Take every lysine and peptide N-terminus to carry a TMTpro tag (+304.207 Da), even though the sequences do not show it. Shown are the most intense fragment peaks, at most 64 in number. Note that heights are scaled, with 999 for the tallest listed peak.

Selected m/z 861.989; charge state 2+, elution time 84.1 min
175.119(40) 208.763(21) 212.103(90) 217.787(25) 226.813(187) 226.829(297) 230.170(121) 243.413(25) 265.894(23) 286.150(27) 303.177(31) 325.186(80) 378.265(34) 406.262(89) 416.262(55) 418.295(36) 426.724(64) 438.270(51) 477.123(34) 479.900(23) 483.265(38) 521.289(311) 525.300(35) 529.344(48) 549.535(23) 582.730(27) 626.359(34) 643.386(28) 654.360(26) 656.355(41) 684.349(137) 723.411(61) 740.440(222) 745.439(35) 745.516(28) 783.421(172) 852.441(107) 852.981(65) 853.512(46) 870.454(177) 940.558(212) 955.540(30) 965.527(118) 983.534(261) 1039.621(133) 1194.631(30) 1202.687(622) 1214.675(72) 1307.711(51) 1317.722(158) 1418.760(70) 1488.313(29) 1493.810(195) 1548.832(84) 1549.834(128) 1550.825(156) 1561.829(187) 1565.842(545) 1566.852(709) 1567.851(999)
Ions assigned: 175.119 [y1 +R] | 303.177 [y3 +AG] | 416.262 [y4 +L] | 529.344 [y5 +L] | 643.386 [y6 +N] | 740.440 [y7 +P] | 940.558 [y9 +SL] | 1039.621 [y10 +V] | 1202.687 [y11 +Y] | 1317.722 [y12 +D] | 406.262 [b1 +T] | 521.289 [b2 +D] | 684.349 [b3 +Y] | 783.421 [b4 +V] | 870.454 [b5 +S] | 983.534 [b6 +L] | 1194.631 [b8 +PN] | 1307.711 [b9 +L] | 286.150 [y3-NH3] | 626.359 [y6-NH3] | 723.411 [y7-NH3] | 852.441 [b5-H2O] | 965.527 [b6-H2O] | 378.265 [a1] | 656.355 [a3] | 955.540 [a6] | 852.981 [precursor-H2O 2+] | 212.103 [int PN] | 325.186 [int LPN] | 438.270 [int LPNL]
Likeliest peptide: TDYVSLPNLLAGR (confidence 0.99)
Formula: C71[13C]7H128N18[15N]2O23 | Matched intensity: 45% | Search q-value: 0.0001 | Measured neutral mass: 1721.963 Da

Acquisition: Peptides were produced with trypsin as the protease. Instrument | Orbitrap Fusion Lumos.